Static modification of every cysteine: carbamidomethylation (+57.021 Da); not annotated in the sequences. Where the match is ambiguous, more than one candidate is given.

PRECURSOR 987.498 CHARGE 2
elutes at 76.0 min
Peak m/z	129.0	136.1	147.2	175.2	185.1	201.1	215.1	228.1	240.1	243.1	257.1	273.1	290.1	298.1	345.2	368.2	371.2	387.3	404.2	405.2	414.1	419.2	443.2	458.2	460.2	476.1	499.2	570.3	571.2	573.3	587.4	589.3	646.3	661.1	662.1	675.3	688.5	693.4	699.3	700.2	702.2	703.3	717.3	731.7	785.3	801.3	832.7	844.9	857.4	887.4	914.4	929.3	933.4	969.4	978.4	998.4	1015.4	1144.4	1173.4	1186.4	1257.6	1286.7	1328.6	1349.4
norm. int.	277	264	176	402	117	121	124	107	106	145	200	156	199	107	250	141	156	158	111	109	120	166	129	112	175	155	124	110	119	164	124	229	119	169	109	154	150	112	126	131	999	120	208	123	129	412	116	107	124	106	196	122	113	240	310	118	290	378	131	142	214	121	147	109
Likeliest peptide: LEQQFAIETIVPEADDR - 0.99
PTMs: none
Monoisotopic mass: 1972.9742 Da
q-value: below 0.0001
Observed mass: 1972.981 Da
Order not shown by the fragments: L1-E2, P12-E13, A14-D15
Peak assignments: y1 +R at 175.2, y2 +D at 290.1, y4 +AD at 476.1, y6 +PE at 702.2, y7 +V at 801.3, y8 +I at 914.4, y9 +T at 1015.4, y10 +E at 1144.4, y11 +I at 1257.6, y12 +A at 1328.6, b2 +LE at 243.1, b3 +Q at 371.2, b4 +Q at 499.2, b5 +F at 646.3, b6 +A at 717.3, b10 at 1173.4, b6-18 at 699.3, b6-17 at 700.2, a2 at 215.1, y4-18 or y8^2+ at 458.2, precursor-18^2+ at 978.4, y6 M+1 at 703.3

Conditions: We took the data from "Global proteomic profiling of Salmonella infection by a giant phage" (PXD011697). The sample derives from Salmonella phage SPN3US. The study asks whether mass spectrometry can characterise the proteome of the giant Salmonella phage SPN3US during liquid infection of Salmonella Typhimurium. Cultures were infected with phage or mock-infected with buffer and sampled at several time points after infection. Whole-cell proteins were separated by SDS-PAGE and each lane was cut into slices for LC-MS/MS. The sample: material: cells; medium: M9CA medium with glucose. For digestion, trypsin was used. MS instrument: Orbitrap Fusion Lumos. Fragment m/z values are accurate only to about 0.5.